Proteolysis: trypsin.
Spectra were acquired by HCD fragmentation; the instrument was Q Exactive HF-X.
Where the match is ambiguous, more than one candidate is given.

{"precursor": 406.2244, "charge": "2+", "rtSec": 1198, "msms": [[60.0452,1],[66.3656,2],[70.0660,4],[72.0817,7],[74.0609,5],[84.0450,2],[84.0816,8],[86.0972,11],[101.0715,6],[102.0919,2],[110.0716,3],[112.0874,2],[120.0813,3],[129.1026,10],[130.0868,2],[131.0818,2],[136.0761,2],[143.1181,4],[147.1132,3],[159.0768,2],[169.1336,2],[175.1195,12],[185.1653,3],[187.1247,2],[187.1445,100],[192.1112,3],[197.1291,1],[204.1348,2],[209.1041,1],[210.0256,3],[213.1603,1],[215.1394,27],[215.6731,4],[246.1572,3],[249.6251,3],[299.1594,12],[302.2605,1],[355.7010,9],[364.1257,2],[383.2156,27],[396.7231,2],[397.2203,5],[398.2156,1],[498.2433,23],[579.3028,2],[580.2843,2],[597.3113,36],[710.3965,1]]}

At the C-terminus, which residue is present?
Arginine (R).

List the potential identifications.
TLVDHAR, 0.99

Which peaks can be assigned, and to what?
imm V = 72.08, a1 = 74.06, imm L/I = 86.10, imm H = 110.07, imm R-NH3 = 112.09, y1 = 175.12, internal LV-CO = 185.17, a2 = 187.14, b2-H2O = 197.13, internal HA = 209.10, internal LV = 213.16, b2 = 215.14, y2 = 246.16, y4²⁺ = 249.63, y5²⁺ = 299.16, y6²⁺ = 355.70, y3 = 383.22, precursor-H2O²⁺ = 397.22, y4 = 498.24, y5-H2O = 579.30, y5-NH3 = 580.28, y5 = 597.31, y6 = 710.40

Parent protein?
Proteasome subunit alpha type (Esi_0071_0020, D7G614), residues 87 to 93.

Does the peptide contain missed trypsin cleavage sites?
Zero.

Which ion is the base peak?
The ion a2 gives the peak at m/z 187.1445; it corresponds to the first 2 residues (TL), charge 1+, minus CO.